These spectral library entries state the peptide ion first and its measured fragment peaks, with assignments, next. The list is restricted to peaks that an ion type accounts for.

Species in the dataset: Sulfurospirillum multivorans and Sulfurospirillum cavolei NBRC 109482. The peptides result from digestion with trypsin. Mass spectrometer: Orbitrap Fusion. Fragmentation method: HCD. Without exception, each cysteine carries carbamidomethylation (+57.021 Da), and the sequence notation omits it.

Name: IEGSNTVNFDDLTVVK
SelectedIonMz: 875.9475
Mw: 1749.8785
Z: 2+
peak_mz|Intensity|ion
120.081|27|immonium F
129.102|38|y(1)-H2O
130.086|15|y(1)-NH3
147.113|30|y(1)
215.139|49|a(2)
243.134|37|b(2)
246.181|24|y(2)
300.156|15|b(3)
345.249|9|y(3)
446.298|17|y(4)
559.382|14|y(5)
584.268|10|b(6)-H2O
674.409|13|y(6)
789.436|19|y(7)
936.505|31|y(8)
962.468|9|b(9)
1050.548|100|y(9)
1149.617|44|y(10)
1250.664|24|y(11)
1364.705|13|y(12)
1508.761|36|y(14)
ID confidence: 99%

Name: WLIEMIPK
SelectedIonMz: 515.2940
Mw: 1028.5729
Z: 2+
peak_mz|Intensity|ion
129.102|14|y(1)-H2O
130.086|4|y(1)-NH3
147.113|10|y(1)
159.092|57|immonium W
199.180|4|LI-CO internal
215.139|3|IE-CO internal
226.155|12|y(2)-H2O
227.175|3|LI internal
243.134|17|IE internal
244.165|100|y(2)
261.090|4|EM internal
272.176|77|a(2)
300.170|22|b(2)
356.218|8|LIE internal
357.249|9|y(3)
374.174|32|IEM internal
413.254|2|b(3)
487.259|20|LIEM internal
488.290|8|y(4)
506.781|12|prec-NH3 2+
542.297|2|b(4)
599.323|4|y(5)-H2O
617.333|18|y(5)
673.338|2|b(5)
730.417|55|y(6)
843.501|23|y(7)
ID confidence: 99%